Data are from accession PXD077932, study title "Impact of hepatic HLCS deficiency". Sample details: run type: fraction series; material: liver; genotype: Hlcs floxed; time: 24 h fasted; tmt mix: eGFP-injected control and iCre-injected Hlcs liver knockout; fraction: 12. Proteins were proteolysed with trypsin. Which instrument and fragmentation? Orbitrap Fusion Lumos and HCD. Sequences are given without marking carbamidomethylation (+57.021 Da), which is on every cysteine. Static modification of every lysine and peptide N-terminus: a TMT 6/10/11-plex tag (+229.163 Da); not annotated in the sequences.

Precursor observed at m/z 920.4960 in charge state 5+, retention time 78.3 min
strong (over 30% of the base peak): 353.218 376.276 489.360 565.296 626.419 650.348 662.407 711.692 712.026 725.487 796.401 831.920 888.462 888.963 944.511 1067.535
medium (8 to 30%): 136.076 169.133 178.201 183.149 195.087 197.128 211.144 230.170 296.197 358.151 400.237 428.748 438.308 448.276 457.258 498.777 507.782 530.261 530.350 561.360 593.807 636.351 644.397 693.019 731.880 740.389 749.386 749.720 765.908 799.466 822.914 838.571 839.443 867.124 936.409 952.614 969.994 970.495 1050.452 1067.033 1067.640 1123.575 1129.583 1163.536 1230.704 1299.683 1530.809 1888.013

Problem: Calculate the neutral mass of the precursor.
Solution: 4597.444 Da; that is (m/z − 1.00728) times 5.

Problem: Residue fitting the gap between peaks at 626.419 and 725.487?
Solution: Here the gap is 99.068, a match for valine (V) with its residue mass of 99.068.

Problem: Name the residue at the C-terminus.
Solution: Lysine [K].

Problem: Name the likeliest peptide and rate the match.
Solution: AFITHGGTN[Deamidated]GIYEAIYHGIPVVGIPLFGDQYDNIVHLK
Match confidence: very strong

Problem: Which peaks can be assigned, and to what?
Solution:
m/z 136.08: immonium Y
m/z 169.13: internal-PV-CO
m/z 183.15: internal-IP-CO
m/z 195.09: internal-HG
m/z 197.13: internal-PV
m/z 211.14: internal-IP
m/z 230.17: tag ion
m/z 296.20: internal-PVV
m/z 353.22: internal-PVVG
m/z 358.15: internal-YHG
m/z 376.28: y1
m/z 400.24: b5(2+)
m/z 428.75: b6(2+)
m/z 448.28: b2
m/z 457.26: b7(2+)
m/z 489.36: y2
m/z 498.78: b8-H2O(2+)
m/z 507.78: b8(2+)
m/z 530.26: internal-PLFGD
m/z 561.36: b3
m/z 565.30: b9(2+)
m/z 593.81: b10(2+)
m/z 626.42: y3
m/z 644.40: b4-H2O
m/z 650.35: b11(2+)
m/z 662.41: b4
m/z 711.69: b18(3+)
m/z 712.03: b18(3+) 13C
m/z 725.49: y4
m/z 731.88: b12(2+)
m/z 749.39: b19(3+)
m/z 749.72: b19(3+) 13C
m/z 765.91: y11(2+)
m/z 796.40: b13(2+)
m/z 799.47: b5
m/z 822.91: b14-H2O(2+)
m/z 831.92: b14(2+)
m/z 838.57: y5
m/z 839.44: y12(2+)
m/z 888.46: b15(2+)
m/z 888.96: b15(2+) 13C
m/z 944.51: y14(2+)
m/z 952.61: y6
m/z 969.99: b16(2+)
m/z 970.50: b16(2+) 13C
m/z 1067.03: b18(2+)
m/z 1067.54: b18(2+) 13C
m/z 1067.64: y7
m/z 1123.58: b19(2+)
m/z 1129.58: b9
m/z 1230.70: y8
m/z 1299.68: b11
m/z 1530.81: y11
m/z 1888.01: y14

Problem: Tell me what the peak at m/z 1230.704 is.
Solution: The ion observed at m/z 1230.704 is y8. It represents the last 8 residues (YDNIVHLK), charge 1+.